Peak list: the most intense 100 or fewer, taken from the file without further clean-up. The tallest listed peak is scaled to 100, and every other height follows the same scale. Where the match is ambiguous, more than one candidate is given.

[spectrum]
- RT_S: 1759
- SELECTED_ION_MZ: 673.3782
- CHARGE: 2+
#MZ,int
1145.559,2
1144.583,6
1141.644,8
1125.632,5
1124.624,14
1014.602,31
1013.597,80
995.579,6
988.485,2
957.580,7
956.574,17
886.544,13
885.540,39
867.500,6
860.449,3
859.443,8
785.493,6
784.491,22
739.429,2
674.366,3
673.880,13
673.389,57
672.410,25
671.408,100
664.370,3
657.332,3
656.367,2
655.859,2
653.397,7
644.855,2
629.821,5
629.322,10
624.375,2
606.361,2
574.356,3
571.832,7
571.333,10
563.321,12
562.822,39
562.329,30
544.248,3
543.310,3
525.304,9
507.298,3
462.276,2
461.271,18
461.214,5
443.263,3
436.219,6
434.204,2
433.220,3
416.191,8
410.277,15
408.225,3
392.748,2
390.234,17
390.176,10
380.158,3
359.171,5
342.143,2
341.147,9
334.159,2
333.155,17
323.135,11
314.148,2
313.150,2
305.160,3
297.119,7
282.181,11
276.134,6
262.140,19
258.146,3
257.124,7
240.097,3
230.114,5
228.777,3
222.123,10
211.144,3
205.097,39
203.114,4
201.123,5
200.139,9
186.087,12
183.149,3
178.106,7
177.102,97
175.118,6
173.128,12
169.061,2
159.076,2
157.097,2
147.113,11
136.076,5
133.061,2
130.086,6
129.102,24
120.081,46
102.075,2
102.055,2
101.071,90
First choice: GFQGATLPLAKDK
Est. probability: 99%
Calculated mass: 1344.7402 Da
Precursor error: +1.3 ppm
Intensity explained: 79%
Bond coverage: 11 of 12
Organism: Caulobacter vibrioides
Labelled peaks: 147.113 = y1, 262.140 = y2, 390.234 = y3, 461.271 = y4, 574.356 = y5, 671.408 = y6, 784.491 = y7, 392.748 = y7²⁺, 885.540 = y8, 956.574 = y9, 1013.597 = y10, 507.298 = y10²⁺, 571.333 = y11²⁺, 205.097 = b2, 333.155 = b3, 390.176 = b4, 461.214 = b5, 129.102 = y1-H2O, 130.086 = y1-NH3, 443.263 = y4-H2O, 653.397 = y6-H2O, 995.579 = y10-H2O, 1124.624 = y11-NH3, 562.329 = y11-H2O²⁺, 562.822 = y11-NH3²⁺, 544.248 = b6-H2O, 657.332 = b7-H2O, 177.102 = a2, 305.160 = a3, 433.220 = a5, 664.370 = precursor-H2O²⁺, 183.149 = int LP-CO, 186.087 = int QG, 200.139 = int AK, 211.144 = int LP, 230.114 = int GAT, 257.124 = int QGA, 276.134 = int FQ, 282.181 = int PLA, 410.277 = int PLAK, 525.304 = int PLAKD, 101.071 = immonium Q, 120.081 = immonium F, 102.075 = immonium Q+i, 178.106 = a2+i, 334.159 = b3+i, 462.276 = y4+i, 563.321 = y11-NH3²⁺+i, 571.832 = y11²⁺+i, 672.410 = y6+i, 785.493 = y7+i, 886.544 = y8+i, 957.580 = y9+i, 1014.602 = y10+i, 1125.632 = y11-NH3+i

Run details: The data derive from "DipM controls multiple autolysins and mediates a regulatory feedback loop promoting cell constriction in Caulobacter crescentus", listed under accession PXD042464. The sample was obtained from Caulobacter vibrioides. Formaldehyde-crosslinked cells grown in M2G with xylose were lysed (French press, Triton X-100), anti-FLAG magnetic bead pull-down, on-bead trypsin digestion, C18 cleanup, LC-MS/MS on Q Exactive Plus. Recorded for this sample: strain: NA1000 derivative; material: cells; extract: anti-FLAG co-immunoprecipitation after formaldehyde crosslinking. Digestion enzyme: trypsin. These are HCD spectra acquired on Q Exactive Plus.